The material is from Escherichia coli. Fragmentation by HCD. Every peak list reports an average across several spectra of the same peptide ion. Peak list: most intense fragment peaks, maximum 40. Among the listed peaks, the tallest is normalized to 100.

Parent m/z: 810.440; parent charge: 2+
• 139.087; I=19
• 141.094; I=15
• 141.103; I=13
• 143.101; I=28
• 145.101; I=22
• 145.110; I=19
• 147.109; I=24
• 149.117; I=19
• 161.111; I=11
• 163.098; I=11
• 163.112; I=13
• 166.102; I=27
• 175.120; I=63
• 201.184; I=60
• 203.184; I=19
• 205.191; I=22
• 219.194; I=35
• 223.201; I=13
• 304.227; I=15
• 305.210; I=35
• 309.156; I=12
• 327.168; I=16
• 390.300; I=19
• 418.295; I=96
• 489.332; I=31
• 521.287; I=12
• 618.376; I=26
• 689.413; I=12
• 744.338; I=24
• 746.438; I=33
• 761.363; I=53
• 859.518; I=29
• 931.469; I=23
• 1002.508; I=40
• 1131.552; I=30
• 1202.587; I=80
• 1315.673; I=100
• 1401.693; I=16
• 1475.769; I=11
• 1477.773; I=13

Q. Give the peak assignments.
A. 175.120 y1+ | 761.363 y6+ | 931.469 y8+ | 1002.508 y9+ | 1131.552 y10+ | 1202.587 y11+ | 418.295 b1+ | 489.332 b2+ | 618.376 b3+ | 689.413 b4+ | 746.438 b5+ | 859.518 b6+ | 744.338 y6-NH3+ | 390.300 a1+ | 309.156 int. PTQ-H2O | 327.168 int. PTQ | 305.210 cleaved tag

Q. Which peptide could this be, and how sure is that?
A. [iTRAQ8plex]-LAEAGIPTQMER, probability 0.99

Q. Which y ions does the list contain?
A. y1, y6, y8, y9, y10 and y11.

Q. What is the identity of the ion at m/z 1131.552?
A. You are looking at y10+ at m/z 1131.552, which corresponds to the last 10 residues (EAGIPTQMER), charge 1+.

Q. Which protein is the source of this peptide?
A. Phosphoribosylaminoimidazole-succinocarboxamide synthase (purC, P0A7D7), residues 61 to 72.

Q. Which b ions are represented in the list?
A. b1, b2, b3, b4, b5 and b6.